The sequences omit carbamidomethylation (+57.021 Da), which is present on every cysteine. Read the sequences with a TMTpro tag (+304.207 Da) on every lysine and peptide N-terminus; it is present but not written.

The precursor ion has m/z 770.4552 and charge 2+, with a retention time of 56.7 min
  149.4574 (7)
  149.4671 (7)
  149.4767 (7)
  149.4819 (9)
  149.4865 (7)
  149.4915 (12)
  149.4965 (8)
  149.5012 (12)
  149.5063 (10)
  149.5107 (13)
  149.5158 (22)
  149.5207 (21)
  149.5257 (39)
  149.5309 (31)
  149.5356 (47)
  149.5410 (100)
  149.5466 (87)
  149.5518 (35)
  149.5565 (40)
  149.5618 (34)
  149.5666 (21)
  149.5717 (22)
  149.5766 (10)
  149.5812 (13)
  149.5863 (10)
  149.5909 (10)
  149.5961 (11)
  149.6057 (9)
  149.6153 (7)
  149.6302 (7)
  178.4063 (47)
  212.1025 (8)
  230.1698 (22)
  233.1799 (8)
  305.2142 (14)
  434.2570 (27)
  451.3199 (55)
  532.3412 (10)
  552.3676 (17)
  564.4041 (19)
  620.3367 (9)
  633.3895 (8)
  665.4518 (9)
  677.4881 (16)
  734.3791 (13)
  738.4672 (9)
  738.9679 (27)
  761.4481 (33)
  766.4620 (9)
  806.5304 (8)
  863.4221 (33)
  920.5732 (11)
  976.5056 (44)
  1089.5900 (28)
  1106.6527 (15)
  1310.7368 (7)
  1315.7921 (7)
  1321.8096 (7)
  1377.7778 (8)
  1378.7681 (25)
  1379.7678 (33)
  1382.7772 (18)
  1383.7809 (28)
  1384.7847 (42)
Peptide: EWNELIK
Assignment confidence: almost certain, 99%
Calculated monoisotopic mass: 1538.8954 Da
Explained intensity: 24%
Residues the ladder does not order: none
Interpreted peaks: 305.2142 is cleaved tag, 434.2570 is b1, 451.3199 is y1, 564.4041 is y2, 620.3367 is b2, 677.4881 is y3, 734.3791 is b3, 761.4481 is prec-H2O(2+), 806.5304 is y4, 863.4221 is b4, 920.5732 is y5, 976.5056 is b5, 1089.5900 is b6, 1106.6527 is y6

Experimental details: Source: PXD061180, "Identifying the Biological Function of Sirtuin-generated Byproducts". The sample was prepared from Homo sapiens. The proteins were cleaved with trypsin. Instrument and fragmentation method: Orbitrap Fusion Lumos, HCD.